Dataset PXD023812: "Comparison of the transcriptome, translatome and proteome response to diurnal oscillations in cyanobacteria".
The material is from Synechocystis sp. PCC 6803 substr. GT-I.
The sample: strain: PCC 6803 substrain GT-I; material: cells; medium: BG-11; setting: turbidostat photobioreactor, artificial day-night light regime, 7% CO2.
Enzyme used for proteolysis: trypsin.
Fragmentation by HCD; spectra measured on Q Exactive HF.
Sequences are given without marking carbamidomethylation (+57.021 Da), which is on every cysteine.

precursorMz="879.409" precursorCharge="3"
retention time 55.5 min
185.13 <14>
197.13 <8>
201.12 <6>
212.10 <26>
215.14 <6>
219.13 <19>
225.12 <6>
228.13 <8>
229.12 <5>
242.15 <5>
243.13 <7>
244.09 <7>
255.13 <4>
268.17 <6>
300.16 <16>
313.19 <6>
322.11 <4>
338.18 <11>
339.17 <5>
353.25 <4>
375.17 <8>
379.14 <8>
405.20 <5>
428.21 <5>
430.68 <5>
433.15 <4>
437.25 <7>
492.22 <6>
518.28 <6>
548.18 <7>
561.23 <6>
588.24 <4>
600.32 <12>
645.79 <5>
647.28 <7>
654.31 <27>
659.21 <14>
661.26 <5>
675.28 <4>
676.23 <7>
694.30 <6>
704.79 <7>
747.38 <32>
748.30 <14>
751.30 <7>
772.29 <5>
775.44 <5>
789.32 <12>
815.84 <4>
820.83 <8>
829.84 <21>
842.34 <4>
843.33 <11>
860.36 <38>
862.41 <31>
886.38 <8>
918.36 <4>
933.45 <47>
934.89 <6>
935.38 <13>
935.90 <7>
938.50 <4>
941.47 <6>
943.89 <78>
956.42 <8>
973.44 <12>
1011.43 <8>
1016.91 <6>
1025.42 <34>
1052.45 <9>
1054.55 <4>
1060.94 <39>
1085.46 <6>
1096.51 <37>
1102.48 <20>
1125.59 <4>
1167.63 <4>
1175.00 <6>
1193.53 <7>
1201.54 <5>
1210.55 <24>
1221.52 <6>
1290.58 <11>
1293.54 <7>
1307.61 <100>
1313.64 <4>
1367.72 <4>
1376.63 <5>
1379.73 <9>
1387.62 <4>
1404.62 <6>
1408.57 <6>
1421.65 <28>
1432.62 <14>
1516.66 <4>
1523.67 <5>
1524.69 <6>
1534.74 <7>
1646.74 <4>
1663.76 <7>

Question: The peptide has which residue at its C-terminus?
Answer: R, that is, arginine.

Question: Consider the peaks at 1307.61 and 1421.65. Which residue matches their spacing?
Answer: The difference is 114.04, which corresponds to asparagine (N), residue mass 114.04.

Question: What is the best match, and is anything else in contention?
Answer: AIQDCSNAIEINPNYADFYVYR (confidence 0.99)

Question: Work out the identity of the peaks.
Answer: 1307.61: y10, 933.45: y7, 860.36: b8, 1096.51: y8, 747.38: y5, 862.41: y6, 1421.65: y11, 654.31: y10²⁺, 212.10: NP internal, 1210.55: y9, 1102.48: b10, 185.13: b2, 973.44: b9, 600.32: y4, 789.32: b7, 338.18: y2, 1290.58: y10-NH3, 843.33: b8-NH3, 375.17: PNY internal, 228.13: IN internal, 956.42: b9-NH3, 244.09: QD internal, 1663.76: y13, 243.13: IE internal, 1534.74: y12, 437.25: y3, 1193.53: y9-NH3, 313.19: b3, 561.23: PNYAD internal, 1085.46: b10-NH3, 1404.62: y11-NH3, 215.14: IE-CO internal, 225.12: IE-H2O internal, 1524.69: b14-NH3 isotope, 772.29: b7-NH3, 1523.67: b14-NH3, 428.21: b4, 645.79: y10-NH3²⁺, 242.15: IQ internal, 675.28: b6, 1646.74: y13-NH3, 588.24: b5, 433.15: CSNA internal, 842.34: b8-H2O

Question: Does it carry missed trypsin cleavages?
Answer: No missed cleavages.

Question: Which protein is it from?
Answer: Mitochondrial outer membrane 72K protein (mom72, P72802), residues 129 to 150.

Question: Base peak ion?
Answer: Peak at m/z 1307.61, assigned y10: the last 10 residues (PNYADFYVYR), charge 1+.

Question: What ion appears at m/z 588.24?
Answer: Peak at m/z 588.24, assigned b5: the first 5 residues (AIQDC), charge 1+.